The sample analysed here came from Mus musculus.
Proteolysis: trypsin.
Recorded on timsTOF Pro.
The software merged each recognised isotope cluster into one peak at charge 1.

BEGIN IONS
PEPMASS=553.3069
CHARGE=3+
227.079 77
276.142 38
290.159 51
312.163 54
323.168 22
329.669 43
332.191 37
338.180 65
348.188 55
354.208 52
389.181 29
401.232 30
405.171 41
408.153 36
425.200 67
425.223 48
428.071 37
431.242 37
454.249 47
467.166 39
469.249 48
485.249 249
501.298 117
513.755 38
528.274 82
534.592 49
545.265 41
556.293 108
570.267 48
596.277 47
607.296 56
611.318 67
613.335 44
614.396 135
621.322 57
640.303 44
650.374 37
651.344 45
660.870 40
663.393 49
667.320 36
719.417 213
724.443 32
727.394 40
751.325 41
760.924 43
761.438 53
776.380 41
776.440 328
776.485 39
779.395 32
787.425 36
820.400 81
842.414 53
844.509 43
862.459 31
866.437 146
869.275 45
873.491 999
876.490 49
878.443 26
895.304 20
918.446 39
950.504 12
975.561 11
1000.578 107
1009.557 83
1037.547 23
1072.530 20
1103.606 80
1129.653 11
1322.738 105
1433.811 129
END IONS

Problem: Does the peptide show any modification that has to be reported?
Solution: No, nothing to report.

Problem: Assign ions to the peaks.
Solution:
ion	m/z
y9	873.491
y8	776.440
b4	485.249
y7	719.417
y14	1433.811
y10++	501.298
b5	556.293
b3	338.180
int SLF	348.188
y15++	760.924
y13++	660.870

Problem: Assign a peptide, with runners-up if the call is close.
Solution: {"HSLFATKPGGGALVFR": "99%"}

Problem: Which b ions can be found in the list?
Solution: b3, b4 and b5.